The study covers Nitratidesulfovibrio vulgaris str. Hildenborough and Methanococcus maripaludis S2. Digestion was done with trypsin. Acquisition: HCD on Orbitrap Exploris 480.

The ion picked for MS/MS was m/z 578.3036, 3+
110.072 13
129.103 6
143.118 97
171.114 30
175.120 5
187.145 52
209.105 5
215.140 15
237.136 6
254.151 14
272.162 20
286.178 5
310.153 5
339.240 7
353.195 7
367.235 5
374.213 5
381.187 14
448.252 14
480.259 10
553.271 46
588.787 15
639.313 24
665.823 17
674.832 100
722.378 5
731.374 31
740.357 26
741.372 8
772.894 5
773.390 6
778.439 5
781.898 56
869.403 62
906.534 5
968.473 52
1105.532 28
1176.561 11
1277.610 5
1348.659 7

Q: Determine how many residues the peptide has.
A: 16 residues in total.

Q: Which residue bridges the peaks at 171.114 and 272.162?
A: The gap amounts to 101.048; the matching residue is threonine (T) at residue mass 101.048.

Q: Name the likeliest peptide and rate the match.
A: GITIATAHVEYETATR
Probability correct: 99%

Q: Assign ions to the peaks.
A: y12++ at 674.832, a2 at 143.118, y7 at 869.403, y14++ at 781.898, y8 at 968.473, IT-CO internal at 187.145, y9++ at 553.271, y13++ at 731.374, b2 at 171.114, y9 at 1105.532, y6 at 740.357, y11++ at 639.313, b3 at 272.162, y12-H2O++ at 665.823, IT internal at 215.140, y10++ at 588.787, ATAH internal at 381.187, y4 at 448.252, b3-H2O at 254.151, imm H at 110.072, y10 at 1176.561, y12 at 1348.659, y14-NH3++ at 773.390, HV internal at 237.136, y11 at 1277.610, TAH internal at 310.153, AH internal at 209.105, TIA internal at 286.178, y14-H2O++ at 772.894, b4-H2O at 367.235, b8-H2O++ at 374.213, y1 at 175.120

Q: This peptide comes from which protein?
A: Elongation factor Tu (tuf, Q727D5, Nitratidesulfovibrio vulgaris), residues 60 to 75.

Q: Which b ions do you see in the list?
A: b2 and b3.